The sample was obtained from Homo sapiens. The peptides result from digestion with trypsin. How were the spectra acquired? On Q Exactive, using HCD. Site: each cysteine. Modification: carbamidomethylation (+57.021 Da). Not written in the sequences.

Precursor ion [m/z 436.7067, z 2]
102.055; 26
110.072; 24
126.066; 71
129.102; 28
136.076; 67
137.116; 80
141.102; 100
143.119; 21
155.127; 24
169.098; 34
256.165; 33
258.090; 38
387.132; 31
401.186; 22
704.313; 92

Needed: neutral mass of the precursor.
The neutral mass is 871.399 Da, from (m/z − 1.00728) × 2.

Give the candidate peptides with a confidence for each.
APPCEYK(+8.01)
Reliability: near certain

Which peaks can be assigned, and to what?
- 102.055: immonium E
- 136.076: immonium Y
- 137.116: y1-H2O
- 141.102: a2
- 155.127: y1
- 169.098: b2
- 258.090: int. PC
- 387.132: int. PCE
- 401.186: y6^2
- 704.313: y5